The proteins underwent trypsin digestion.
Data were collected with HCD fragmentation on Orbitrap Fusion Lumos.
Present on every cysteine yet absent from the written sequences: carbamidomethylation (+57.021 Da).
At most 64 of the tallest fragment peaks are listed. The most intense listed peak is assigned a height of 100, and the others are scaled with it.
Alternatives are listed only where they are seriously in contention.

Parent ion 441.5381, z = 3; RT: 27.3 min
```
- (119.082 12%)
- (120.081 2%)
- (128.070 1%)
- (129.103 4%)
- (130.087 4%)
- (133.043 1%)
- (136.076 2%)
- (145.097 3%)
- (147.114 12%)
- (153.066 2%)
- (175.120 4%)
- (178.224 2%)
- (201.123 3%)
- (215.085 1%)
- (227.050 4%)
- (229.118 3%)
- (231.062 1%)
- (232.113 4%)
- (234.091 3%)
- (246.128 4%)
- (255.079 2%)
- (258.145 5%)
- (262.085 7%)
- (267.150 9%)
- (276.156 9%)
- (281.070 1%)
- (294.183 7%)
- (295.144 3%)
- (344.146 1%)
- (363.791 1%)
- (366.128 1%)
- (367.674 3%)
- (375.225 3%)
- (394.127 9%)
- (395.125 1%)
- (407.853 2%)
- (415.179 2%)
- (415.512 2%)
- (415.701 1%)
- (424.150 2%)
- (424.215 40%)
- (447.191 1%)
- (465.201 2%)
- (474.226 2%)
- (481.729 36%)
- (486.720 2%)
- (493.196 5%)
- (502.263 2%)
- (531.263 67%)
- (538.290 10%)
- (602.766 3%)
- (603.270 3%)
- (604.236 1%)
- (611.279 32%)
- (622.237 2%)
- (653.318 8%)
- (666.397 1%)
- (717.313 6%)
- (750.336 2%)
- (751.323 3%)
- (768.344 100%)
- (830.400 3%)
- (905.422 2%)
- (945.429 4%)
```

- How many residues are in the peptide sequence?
  A total of 10 residues.

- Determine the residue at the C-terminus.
  R, arginine.

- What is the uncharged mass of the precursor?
  In daltons, 1321.592, from (m/z − 1.00728) × 3.

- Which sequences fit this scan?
  TCVDINECRR
P(correct): 99%
Alternative assignments: nothing close

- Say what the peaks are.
  y1 (175.120); y3++ (246.128); y5++ (367.674); y6++ (424.215); y7++ (481.729); y8++ (531.263); y9++ (611.279); y9+++ (407.853); b2 (262.085); y3-NH3 (474.226); y4-NH3 (603.270); y5-NH3 (717.313); y6-NH3 (830.400); y6-NH3++ (415.701); y7-NH3 (945.429); y9-NH3++ (602.766); a2 (234.091); int(DI-CO) (201.123); int(DI) (229.118); immonium C(cam) (133.043)